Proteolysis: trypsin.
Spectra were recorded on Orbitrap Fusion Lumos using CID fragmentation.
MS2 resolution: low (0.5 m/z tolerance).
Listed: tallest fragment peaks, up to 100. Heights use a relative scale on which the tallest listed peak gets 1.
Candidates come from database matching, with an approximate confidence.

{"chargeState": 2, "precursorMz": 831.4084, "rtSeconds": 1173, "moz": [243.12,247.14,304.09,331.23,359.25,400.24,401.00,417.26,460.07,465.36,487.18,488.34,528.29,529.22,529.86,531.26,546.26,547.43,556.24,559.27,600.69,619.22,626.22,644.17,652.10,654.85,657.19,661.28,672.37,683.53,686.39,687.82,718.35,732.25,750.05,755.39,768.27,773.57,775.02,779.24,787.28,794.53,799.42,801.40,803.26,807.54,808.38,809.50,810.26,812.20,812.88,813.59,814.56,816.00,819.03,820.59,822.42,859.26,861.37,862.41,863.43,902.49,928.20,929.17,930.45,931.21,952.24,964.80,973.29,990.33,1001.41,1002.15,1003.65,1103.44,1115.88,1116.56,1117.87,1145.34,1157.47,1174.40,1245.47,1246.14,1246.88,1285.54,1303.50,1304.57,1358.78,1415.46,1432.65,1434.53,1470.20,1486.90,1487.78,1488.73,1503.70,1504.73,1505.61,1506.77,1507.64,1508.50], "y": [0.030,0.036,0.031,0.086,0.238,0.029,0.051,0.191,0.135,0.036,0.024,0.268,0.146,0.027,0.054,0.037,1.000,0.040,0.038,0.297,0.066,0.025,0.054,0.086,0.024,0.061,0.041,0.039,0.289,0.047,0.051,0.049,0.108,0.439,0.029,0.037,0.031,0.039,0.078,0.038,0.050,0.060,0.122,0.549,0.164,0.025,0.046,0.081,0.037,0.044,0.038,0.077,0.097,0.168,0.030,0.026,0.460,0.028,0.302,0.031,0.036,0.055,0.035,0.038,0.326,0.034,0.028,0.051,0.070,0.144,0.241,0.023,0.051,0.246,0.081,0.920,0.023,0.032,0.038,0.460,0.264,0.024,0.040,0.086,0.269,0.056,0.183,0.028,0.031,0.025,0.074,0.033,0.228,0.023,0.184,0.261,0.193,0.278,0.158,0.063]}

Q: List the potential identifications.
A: {"(tmt)-EEALEEADELER": 0.99}

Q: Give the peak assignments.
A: {"304.09": "y2", "417.26": "y3", "546.26": "y4", "661.28": "y5", "732.25": "y6", "861.37": "y7", "990.33": "y8", "1103.44": "y9", "1174.40": "y10", "1303.50": "y11", "359.25": "b1", "488.34": "b2", "559.27": "b3", "672.37": "b4", "801.40": "b5", "930.45": "b6", "1001.41": "b7", "1116.56": "b8", "1245.47": "b9", "1358.78": "b10", "1487.78": "b11", "400.24": "y3-NH3", "528.29": "y4-H2O", "1157.47": "y10-NH3", "1285.54": "y11-H2O", "331.23": "a1", "460.07": "a2", "531.26": "a3", "902.49": "a6", "644.17": "y5-NH3 or a4", "822.42": "prec-H2O++", "547.43": "y4 isotope", "862.41": "y7 isotope", "1304.57": "y11 isotope", "1488.73": "b11 isotope"}